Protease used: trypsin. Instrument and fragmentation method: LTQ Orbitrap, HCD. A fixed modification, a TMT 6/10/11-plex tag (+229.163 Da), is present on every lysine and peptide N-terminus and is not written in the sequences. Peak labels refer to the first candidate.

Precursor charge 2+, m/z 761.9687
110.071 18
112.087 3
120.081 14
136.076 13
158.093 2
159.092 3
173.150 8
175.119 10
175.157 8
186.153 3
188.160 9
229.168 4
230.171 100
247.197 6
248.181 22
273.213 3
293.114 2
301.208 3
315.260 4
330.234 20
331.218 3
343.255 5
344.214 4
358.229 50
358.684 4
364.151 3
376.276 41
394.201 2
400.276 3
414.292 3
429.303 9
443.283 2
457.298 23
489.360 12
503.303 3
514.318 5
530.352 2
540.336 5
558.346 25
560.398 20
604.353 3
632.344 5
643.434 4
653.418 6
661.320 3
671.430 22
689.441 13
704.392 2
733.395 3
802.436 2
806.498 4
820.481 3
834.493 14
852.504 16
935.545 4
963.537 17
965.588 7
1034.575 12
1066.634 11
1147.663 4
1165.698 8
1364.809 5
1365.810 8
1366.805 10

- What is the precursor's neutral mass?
  M = (m/z − 1.00728) × 2 = 1521.923 Da.

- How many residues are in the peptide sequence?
  The peptide is 9 residues long.

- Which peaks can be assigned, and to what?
  376.276 [y1 +K] | 489.360 [y2 +L] | 560.398 [y3 +A] | 689.441 [y4 +E] | 852.504 [y5 +Y] | 965.588 [y6 +L] | 1066.634 [y7 +T] | 1165.698 [y8 +V] | 358.229 [b1 +Q] | 457.298 [b2 +V] | 558.346 [b3 +T] | 671.430 [b4 +L] | 834.493 [b5 +Y] | 963.537 [b6 +E] | 1034.575 [b7 +A] | 1147.663 [b8 +L] | 540.336 [b3-H2O] | 653.418 [b4-H2O] | 330.234 [a1] | 429.303 [a2] | 530.352 [a3] | 643.434 [a4] | 806.498 [a5] | 935.545 [a6] | 293.114 [internal-YE] | 364.151 [internal-YEA] | 136.076 [imm Y] | 230.171 [cleaved tag]

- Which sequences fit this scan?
  1. QVTLYEALK (0.99)